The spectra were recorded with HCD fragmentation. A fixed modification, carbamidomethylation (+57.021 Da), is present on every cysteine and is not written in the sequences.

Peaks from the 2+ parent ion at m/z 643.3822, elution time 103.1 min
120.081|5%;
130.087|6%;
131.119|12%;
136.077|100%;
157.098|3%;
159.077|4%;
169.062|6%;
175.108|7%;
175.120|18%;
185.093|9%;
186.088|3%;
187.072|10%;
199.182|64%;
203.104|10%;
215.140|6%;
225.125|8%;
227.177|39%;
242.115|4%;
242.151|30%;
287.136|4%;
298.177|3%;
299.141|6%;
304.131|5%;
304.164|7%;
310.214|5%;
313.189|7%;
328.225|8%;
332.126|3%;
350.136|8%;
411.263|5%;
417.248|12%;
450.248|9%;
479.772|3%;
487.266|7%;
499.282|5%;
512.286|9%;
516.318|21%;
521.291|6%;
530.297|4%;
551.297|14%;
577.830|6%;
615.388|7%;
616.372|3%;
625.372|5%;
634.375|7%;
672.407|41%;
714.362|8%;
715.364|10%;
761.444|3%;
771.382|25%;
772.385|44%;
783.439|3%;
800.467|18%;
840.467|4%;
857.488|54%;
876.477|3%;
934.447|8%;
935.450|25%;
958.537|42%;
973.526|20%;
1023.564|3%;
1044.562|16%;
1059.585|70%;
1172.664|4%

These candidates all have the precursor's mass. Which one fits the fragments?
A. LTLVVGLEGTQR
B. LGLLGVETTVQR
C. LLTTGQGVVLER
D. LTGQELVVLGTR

Result: C, LLTTGQGVVLER. How many b and y ions match? 6 for A, 2 for B, 15 for C and 4 for D.

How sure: very strong
Annotated peaks: internal GV = 157.098, internal TG = 159.077, internal TT-CO = 175.108, y(1) = 175.120, internal TT-H2O = 185.093, internal GQ = 186.088, a(2) = 199.182, internal TT = 203.104, internal LT = 215.140, b(2) = 227.177, y(2)-NH3 = 287.136, y(2) = 304.164, b(3)-H2O = 310.214, b(3) = 328.225, b(4)-H2O = 411.263, y(3) = 417.248, y(9)²⁺ = 479.772, y(4) = 516.318, y(10)-H2O²⁺ = 521.291, y(10)²⁺ = 530.297, y(11)-H2O²⁺ = 577.830, y(5) = 615.388, precursor-H2O²⁺ = 634.375, y(6) = 672.407, y(7)-NH3 = 783.439, y(7) = 800.467, y(8)-NH3 = 840.467, y(8) = 857.488, y(9) = 958.537, y(10) = 1059.585, y(11) = 1172.664